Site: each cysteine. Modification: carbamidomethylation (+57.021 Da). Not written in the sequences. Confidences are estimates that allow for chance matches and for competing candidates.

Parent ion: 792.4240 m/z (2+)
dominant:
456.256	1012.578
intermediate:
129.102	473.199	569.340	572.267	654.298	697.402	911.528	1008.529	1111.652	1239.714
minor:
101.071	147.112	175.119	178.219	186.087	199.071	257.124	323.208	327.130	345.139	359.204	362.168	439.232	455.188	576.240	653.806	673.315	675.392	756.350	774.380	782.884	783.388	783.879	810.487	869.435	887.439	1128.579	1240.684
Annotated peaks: 175.119: y(1) | 359.204: y(3) | 456.256: y(4) | 569.340: y(5) | 697.402: y(6) | 810.487: y(7) | 911.528: y(8) | 1012.578: y(9) | 1111.652: y(10) | 1239.714: y(11) | 345.139: b(3) | 473.199: b(4) | 572.267: b(5) | 673.315: b(6) | 887.439: b(8) | 1128.579: b(10) | 439.232: y(4)-17 | 675.392: y(12)-18(2+) | 199.071: b(2)-18 | 327.130: b(3)-18 | 455.188: b(4)-18 | 756.350: b(7)-18 | 869.435: b(8)-18 | 257.124: internal QQ | 101.071: immonium Q
Best hit: DTQQVTTLQLPPSR
Estimated probability: 0.99
Mods: none
Elemental formula: C67H114N20O24
Theoretical neutral mass: 1582.8315 Da
Precursor mass error: +1.2 ppm
Share of listed intensity explained: 77%
Bond coverage: 10 of 13
Residues whose order the peaks leave open: D1-Q3, P12-S13

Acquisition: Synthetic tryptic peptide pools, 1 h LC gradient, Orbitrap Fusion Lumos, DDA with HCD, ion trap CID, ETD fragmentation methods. Recorded for this sample: run type: standard; material: synthetic tryptic peptide pool. The experiment used HCD for fragmentation. Sample: chemically synthesised peptides.